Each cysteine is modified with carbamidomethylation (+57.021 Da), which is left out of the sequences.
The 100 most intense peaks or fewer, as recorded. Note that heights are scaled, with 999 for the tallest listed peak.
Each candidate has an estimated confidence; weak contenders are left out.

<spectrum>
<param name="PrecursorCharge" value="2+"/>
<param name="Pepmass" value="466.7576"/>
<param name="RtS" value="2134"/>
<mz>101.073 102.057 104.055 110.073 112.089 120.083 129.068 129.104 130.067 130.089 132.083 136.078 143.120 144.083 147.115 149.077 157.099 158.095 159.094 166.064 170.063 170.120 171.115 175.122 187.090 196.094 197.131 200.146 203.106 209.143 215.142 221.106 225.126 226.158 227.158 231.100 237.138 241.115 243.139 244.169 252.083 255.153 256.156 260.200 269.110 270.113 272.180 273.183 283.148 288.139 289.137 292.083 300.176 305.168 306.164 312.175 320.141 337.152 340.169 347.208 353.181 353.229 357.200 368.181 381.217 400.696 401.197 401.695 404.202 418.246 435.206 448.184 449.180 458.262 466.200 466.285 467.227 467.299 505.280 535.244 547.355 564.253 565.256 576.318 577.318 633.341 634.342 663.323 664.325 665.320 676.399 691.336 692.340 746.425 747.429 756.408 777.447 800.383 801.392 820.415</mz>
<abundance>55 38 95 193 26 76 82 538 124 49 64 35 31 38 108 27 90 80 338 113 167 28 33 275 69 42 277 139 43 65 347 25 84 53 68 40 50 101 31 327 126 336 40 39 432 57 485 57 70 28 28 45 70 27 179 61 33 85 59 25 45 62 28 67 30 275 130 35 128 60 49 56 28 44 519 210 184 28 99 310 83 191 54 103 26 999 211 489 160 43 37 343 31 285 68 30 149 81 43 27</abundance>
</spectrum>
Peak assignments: 175.122 y1 +R, 347.208 y3 +TA, 418.246 y4 +A, 505.280 y5 +S, 576.318 y6 +A, 633.341 y7 +G, 746.425 y8 +L, 300.176 b2 +WL, 357.200 b3 +G, 158.095 y1-NH3, 272.180 a2, 112.089 R-NH3 immonium, 159.094 W immonium, 273.183 a2 iso1, 577.318 y6 iso1, 634.342 y7 iso1, 747.429 y8 iso1
Putative peptide: WLGASATAR
How sure: secure
Error: +14.0 ppm
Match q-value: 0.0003
Taxon: Brochothrix thermosphacta
Stretches of unproven order: T7-A8

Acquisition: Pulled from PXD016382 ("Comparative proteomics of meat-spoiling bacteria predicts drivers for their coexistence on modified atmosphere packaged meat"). Sample conditions: material: bacterial cells; medium: meat simulation medium; time: exponential growth phase. The sample was digested using trypsin. Setup: Q Exactive HF-X, HCD.